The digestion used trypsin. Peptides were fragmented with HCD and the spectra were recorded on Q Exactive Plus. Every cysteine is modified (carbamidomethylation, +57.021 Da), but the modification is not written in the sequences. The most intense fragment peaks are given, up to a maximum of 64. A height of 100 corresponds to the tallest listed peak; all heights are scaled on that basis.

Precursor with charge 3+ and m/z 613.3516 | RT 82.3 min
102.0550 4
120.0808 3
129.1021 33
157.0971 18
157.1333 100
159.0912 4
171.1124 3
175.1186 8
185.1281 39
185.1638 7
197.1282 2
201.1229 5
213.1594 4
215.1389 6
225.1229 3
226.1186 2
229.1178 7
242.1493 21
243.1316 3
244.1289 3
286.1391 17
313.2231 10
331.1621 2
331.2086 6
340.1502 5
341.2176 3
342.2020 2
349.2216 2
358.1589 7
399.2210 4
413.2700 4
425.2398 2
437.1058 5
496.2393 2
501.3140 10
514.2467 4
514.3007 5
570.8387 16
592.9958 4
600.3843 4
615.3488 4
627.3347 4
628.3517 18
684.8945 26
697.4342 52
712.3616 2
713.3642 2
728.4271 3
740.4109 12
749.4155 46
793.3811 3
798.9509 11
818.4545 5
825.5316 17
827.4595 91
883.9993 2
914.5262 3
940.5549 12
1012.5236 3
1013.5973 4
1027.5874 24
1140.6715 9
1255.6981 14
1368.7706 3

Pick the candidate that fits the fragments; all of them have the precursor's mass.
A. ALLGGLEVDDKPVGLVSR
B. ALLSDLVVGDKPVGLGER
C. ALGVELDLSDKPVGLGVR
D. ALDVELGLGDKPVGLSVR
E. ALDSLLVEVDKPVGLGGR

It is C, ALGVELDLSDKPVGLGVR.

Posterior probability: 99%
Identified fragments: 102.0550 is imm. E; 129.1021 is internal-GV-28; 157.0971 is internal-GV; 157.1333 is a2; 171.1124 is internal-LG; 175.1186 is y1; 185.1281 is b2; 197.1282 is internal-PV; 201.1229 is internal-LS; 215.1389 is internal-EL-28; 225.1229 is internal-EL-18; 229.1178 is internal-VE; 242.1493 is b3; 243.1316 is internal-EL; 244.1289 is internal-DK; 286.1391 is internal-GVE; 313.2231 is a4; 331.1621 is internal-SDK; 331.2086 is y3; 340.1502 is internal-ELD-18; 341.2176 is b4; 342.2020 is internal-VEL; 349.2216 is y7^2; 358.1589 is internal-ELD; 399.2210 is internal-LGVE; 413.2700 is y8^2; 501.3140 is y5; 514.3007 is y10^2; 570.8387 is y11^2; 600.3843 is y6; 628.3517 is y12^2; 684.8945 is y13^2; 697.4342 is y7; 740.4109 is y14-18^2; 749.4155 is y14^2; 798.9509 is y15^2; 818.4545 is y16-18^2; 825.5316 is y8; 827.4595 is y16^2; 883.9993 is y17^2; 940.5549 is y9; 1027.5874 is y10; 1140.6715 is y11; 1255.6981 is y12; 1368.7706 is y13